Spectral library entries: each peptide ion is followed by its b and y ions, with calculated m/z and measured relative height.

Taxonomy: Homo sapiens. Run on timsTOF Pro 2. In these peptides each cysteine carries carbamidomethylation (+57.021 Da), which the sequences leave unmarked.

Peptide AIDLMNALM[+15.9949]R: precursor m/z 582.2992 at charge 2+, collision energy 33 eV
1) {300.155, 87} = b3
2) {413.239, 100} = b4
3) {435.238, 38} = y3
4) {506.276, 54} = y4
5) {544.280, 27} = b5
6) {620.318, 50} = y5
7) {729.360, 75} = b7
8) {751.359, 55} = y6
9) {864.443, 83} = y7
10) {979.470, 45} = y8

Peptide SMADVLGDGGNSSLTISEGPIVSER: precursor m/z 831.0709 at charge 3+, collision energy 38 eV
1) {487.251, 89} = y9^2
2) {490.262, 65} = y4
3) {504.212, 37} = b5
4) {617.296, 95} = b6
5) {700.399, 75} = y6
6) {757.420, 57} = y7
7) {886.463, 78} = y8
8) {973.495, 100} = y9
9) {1086.579, 45} = y10
10) {1300.711, 68} = y12

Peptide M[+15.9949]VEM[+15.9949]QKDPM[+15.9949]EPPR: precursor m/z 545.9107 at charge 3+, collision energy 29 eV
1) {369.224, 62} = y3
2) {371.681, 100} = y6^2
3) {498.267, 43} = y4
4) {523.189, 45} = b4
5) {630.789, 31} = y10^2
6) {645.302, 87} = y5
7) {695.310, 83} = y11^2
8) {742.355, 28} = y6
9) {857.382, 81} = y7

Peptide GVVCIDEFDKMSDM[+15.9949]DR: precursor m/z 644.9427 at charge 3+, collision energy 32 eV
1) {437.181, 50} = y3
2) {639.240, 61} = y5
3) {759.316, 12} = y12^2
4) {770.281, 60} = y6
5) {839.331, 100} = y13^2
6) {888.865, 45} = y14^2

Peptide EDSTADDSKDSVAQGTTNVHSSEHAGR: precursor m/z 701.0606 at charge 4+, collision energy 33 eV
1) {433.157, 59} = b4
2) {440.236, 90} = y4
3) {656.311, 91} = y6
4) {676.819, 64} = y13^2
5) {740.848, 100} = y14^2
6) {743.343, 60} = y7
7) {776.367, 62} = y15^2
8) {880.402, 86} = y8
9) {1151.433, 52} = b11
10) {1352.630, 24} = y13

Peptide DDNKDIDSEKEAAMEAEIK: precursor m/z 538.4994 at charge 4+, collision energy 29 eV
1) {260.197, 56} = y2
2) {460.277, 44} = y4
3) {473.199, 45} = b4
4) {588.226, 31} = b5
5) {589.319, 75} = y5
6) {645.278, 49} = b11^2
7) {680.797, 55} = b12^2
8) {701.310, 55} = b6
9) {716.315, 100} = b13^2
10) {720.360, 27} = y6
11) {725.840, 38} = y13^2
12) {816.337, 34} = b7
13) {862.434, 36} = y8
14) {1032.412, 81} = b9

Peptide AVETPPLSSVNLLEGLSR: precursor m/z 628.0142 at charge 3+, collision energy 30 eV
1) {401.203, 39} = b4
2) {432.257, 59} = y4
3) {498.256, 6} = b5
4) {561.299, 65} = y5
5) {595.309, 66} = b6
6) {674.383, 38} = y6
7) {708.393, 26} = b7
8) {741.420, 100} = y14^2
9) {787.467, 66} = y7
10) {791.944, 48} = y15^2
11) {795.425, 81} = b8
12) {882.457, 75} = b9
13) {901.510, 75} = y8
14) {1095.568, 75} = b11